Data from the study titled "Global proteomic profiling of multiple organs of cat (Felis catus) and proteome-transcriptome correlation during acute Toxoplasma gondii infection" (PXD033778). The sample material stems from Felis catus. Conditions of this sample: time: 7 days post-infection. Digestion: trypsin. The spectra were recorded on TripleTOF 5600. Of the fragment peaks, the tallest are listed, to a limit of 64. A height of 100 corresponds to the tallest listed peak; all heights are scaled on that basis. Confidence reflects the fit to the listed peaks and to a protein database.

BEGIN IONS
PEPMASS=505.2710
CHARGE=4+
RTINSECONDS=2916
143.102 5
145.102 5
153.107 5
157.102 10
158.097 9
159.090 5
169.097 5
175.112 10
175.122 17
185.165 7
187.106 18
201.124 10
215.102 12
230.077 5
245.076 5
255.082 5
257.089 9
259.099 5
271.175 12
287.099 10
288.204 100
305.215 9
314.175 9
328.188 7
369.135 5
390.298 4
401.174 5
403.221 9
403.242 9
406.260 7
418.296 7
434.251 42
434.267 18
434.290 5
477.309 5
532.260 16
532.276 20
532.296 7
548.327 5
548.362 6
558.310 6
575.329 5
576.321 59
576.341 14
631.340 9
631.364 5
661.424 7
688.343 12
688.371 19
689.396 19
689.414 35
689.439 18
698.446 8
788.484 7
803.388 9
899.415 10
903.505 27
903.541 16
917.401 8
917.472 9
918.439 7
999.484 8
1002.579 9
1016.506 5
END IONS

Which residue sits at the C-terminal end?
Arginine (R).

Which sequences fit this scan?
[+304.2054]-EAALVDVVNDGVEDLR
Estimated confidence: 0.99

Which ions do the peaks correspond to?
m/z 288.204: y2
m/z 576.321: b3
m/z 434.251: b1
m/z 689.414: b4
m/z 903.505: b6
m/z 532.276: y4
m/z 688.371: y6
m/z 187.106: internal VD-CO
m/z 175.122: y1
m/z 271.175: y2-NH3
m/z 215.102: internal VD
m/z 899.415: y8-H2O
m/z 287.099: internal NDG
m/z 1002.579: b7
m/z 305.215: tag ion
m/z 803.388: y7
m/z 631.340: y5
m/z 999.484: y9-NH3
m/z 328.188: internal LVD
m/z 661.424: a4
m/z 788.484: b5
m/z 406.260: a1
m/z 558.310: b3-H2O
m/z 230.077: internal ND
m/z 1016.506: y9
m/z 245.076: internal ED
m/z 548.327: a3

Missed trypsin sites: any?
Zero.

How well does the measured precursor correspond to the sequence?
Compared with the calculated m/z (505.2731), the error amounts to -4.2 ppm.

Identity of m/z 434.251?
m/z 434.251 is assigned as b1, that is, the first residue (E), charge 1+.

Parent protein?
glutathione transferase (GSTP1, A0ABI7Z468), residues 314 to 329.